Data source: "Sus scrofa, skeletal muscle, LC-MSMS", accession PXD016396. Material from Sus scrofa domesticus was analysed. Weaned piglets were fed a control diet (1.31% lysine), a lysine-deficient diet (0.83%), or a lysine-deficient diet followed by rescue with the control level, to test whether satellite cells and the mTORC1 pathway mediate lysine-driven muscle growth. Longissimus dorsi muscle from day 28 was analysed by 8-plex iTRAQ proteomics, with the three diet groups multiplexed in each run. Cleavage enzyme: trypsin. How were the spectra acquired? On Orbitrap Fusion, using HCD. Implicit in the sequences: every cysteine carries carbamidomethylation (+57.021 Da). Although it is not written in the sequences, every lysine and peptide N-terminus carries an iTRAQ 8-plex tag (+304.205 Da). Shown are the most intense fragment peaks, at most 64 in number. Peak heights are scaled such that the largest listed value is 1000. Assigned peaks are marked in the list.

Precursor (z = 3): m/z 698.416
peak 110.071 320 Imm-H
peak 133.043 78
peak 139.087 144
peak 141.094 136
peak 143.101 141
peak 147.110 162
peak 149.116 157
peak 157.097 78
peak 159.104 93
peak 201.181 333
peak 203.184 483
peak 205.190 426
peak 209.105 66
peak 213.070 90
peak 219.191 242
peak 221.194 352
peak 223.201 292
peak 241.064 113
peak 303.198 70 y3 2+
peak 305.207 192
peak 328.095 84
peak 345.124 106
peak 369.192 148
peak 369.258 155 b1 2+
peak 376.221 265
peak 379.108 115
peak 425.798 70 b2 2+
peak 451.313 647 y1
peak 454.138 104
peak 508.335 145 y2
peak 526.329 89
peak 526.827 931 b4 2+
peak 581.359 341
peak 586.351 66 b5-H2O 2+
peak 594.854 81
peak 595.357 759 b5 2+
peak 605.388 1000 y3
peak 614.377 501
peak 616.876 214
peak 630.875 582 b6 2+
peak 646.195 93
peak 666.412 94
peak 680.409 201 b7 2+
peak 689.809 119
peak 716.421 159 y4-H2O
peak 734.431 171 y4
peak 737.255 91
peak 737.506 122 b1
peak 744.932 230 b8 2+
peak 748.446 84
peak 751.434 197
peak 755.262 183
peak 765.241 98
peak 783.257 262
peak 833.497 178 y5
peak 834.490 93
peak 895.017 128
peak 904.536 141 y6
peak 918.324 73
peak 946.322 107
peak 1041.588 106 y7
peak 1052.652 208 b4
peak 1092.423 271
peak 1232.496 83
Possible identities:
  KLSDHAVEPGK: almost certain, 99%
Modifications: only the fixed ones; Calculated monoisotopic mass: 2092.2409 Da; Explained intensity: 45%; Backbone bonds with an ion: 9 of 10; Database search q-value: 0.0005